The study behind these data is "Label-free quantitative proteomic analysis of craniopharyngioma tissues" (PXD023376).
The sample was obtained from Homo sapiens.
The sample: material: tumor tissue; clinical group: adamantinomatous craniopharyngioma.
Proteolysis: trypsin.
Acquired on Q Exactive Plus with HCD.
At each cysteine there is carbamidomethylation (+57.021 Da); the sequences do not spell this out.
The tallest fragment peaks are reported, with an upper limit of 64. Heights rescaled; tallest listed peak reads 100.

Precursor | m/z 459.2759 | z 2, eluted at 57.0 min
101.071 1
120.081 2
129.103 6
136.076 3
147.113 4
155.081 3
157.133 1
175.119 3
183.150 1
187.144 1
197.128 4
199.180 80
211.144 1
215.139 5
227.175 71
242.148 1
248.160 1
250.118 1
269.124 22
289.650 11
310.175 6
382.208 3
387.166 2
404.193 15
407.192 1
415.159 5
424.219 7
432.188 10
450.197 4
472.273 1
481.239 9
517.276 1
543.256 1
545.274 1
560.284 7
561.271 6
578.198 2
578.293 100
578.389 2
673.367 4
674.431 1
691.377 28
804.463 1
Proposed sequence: LLIPGNYK (secure)
PTMs: none | Molecular formula: C44H72N10O11 | Calculated monoisotopic mass: 916.5382 Da | Precursor error: -1.0 ppm | Intensity explained: 85% | Backbone bonds with an ion: 7 of 7 | Source protein: Carboxypeptidase E (CPE, P16870) | Protein's organism: Homo sapiens | Neutral mass: 916.537 Da | Residues whose order the peaks leave open: none
Peak identities: 147.113 -> y1; 310.175 -> y2; 424.219 -> y3; 481.239 -> y4; 578.293 -> y5; 289.650 -> y5^2; 691.377 -> y6; 804.463 -> y7; 227.175 -> b2; 129.103 -> y1-H2O; 407.192 -> y3-NH3; 561.271 -> y5-NH3; 199.180 -> a2; 155.081 -> internal PG; 183.150 -> internal IP-CO; 211.144 -> internal IP; 269.124 -> internal PGN; 382.208 -> internal IPGN; 432.188 -> internal PGNY; 136.076 -> Imm-Y